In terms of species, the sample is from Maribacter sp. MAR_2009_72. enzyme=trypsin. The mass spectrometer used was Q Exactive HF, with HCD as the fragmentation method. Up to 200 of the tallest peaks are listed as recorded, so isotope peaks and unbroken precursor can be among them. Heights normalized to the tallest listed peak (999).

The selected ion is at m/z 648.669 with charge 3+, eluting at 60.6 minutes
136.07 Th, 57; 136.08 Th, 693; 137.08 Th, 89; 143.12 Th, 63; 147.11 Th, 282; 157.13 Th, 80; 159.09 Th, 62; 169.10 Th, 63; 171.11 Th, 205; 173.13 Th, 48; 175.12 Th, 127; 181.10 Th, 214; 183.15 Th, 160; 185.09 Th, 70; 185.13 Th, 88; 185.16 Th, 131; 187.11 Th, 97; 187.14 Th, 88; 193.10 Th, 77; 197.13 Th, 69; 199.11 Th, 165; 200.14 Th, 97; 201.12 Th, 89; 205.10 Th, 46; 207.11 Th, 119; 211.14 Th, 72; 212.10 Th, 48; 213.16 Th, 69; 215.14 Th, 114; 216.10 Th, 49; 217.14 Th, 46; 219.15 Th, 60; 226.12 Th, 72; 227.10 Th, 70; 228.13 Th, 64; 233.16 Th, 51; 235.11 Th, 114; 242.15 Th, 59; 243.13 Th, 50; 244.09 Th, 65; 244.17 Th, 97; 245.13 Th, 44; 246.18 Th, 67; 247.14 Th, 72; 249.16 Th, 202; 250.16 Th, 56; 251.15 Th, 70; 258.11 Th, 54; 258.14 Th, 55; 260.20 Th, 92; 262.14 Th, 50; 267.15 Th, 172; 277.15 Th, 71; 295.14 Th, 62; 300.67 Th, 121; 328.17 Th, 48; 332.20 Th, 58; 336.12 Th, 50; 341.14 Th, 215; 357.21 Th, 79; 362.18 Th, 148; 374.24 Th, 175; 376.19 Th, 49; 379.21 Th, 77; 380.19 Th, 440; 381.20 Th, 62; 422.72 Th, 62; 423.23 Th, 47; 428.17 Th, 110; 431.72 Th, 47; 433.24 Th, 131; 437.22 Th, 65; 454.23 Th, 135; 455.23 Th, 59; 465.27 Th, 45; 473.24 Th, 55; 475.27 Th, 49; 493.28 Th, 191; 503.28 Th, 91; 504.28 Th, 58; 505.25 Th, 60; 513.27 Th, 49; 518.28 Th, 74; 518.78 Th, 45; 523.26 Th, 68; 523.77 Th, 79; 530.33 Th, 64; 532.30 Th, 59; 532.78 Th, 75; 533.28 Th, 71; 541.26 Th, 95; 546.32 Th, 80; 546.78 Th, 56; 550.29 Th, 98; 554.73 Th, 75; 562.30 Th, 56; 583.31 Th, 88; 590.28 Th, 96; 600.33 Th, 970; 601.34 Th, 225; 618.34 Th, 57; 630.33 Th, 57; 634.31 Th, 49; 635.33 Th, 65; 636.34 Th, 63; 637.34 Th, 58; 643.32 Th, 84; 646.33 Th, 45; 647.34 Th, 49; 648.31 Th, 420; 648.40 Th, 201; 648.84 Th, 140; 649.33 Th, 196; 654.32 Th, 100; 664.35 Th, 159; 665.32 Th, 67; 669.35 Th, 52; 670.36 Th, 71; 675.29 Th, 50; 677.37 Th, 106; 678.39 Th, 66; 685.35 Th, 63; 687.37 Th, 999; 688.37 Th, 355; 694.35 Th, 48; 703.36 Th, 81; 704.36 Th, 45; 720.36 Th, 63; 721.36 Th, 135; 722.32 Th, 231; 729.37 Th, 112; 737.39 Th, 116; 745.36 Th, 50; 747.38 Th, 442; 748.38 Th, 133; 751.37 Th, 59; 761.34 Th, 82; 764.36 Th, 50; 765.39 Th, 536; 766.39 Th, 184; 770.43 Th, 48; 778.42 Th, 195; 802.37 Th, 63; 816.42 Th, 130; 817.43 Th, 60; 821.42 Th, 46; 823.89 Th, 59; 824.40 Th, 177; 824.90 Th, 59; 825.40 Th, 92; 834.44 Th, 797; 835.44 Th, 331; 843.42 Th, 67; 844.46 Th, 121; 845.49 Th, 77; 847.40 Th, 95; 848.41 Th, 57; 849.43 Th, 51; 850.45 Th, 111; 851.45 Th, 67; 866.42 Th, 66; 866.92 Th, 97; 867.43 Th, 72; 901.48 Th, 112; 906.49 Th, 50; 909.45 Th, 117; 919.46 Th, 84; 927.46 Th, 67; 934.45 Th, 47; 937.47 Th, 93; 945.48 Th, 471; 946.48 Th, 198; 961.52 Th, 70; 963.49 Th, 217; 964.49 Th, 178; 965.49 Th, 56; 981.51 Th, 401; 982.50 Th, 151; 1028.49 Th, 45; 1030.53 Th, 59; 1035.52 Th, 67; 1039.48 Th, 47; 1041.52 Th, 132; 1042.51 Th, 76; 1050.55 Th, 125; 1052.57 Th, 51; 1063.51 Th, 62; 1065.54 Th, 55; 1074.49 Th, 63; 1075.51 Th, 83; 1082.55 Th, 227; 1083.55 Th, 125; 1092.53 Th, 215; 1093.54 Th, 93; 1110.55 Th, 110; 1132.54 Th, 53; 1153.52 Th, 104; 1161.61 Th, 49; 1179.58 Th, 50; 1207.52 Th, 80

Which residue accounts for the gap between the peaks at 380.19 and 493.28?
A difference of 113.09 is observed; it matches leucine or isoleucine (L/I), residue mass 113.08.

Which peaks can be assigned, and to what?
143.12	int. LG-CO
147.11	y1
171.11	int. LG
181.10	int. TP-H2O
185.09	int. SP
199.11	int. TP
200.14	int. NL-CO
207.11	int. FS-CO
215.14	a2
216.10	int. GGT
227.10	int. PE
228.13	int. NL
235.11	int. FS
243.13	b2
244.09	int. EN
247.14	b4²⁺
251.15	int. LH
260.20	y2
267.15	int. FF-CO
295.14	int. FF
300.67	y5²⁺
341.14	int. PEN
357.21	y3-NH3
362.18	b3-H2O
374.24	y3
380.19	b3
381.20	b3 iso1
422.72	b9-H2O²⁺
428.17	int. SPEN
431.72	b9²⁺
454.23	int. PENL
473.24	b10-H2O²⁺
475.27	b4-H2O
493.28	b4
503.28	y4
504.28	y4 iso1
532.78	y9-H2O²⁺
533.28	y9-H2O²⁺ iso1
546.78	b11-H2O²⁺
550.29	b5
583.31	y5-NH3
600.33	y5
601.34	y5 iso1
636.34	a7
646.33	b7-H2O
664.35	b7
669.35	y12²⁺
687.37	y6
688.37	y6 iso1
721.36	b14²⁺
737.39	a8
747.38	b8-H2O
748.38	b8-H2O iso1
765.39	b8
766.39	b8 iso1
816.42	y7-H2O
817.43	y7-H2O iso1
834.44	y7
835.44	y7 iso1
945.48	b10-H2O
946.48	b10-H2O iso1
963.49	b10
964.49	b10 iso1
965.49	b10 iso2
981.51	y8
1082.55	y9
1083.55	y9 iso1
1110.55	b11
1161.61	y10-H2O

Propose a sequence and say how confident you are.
{"ELHLGGGTPTFFSPENLK": 0.99}
Apparently also in the isolation window: KLIDHAIDEMTMITGQK, charge 3, m/z 648.67; its peaks: y3 332.20, y4 433.24, y5 546.32, y6 677.37, y7 778.42, y8 909.45, y10 1153.52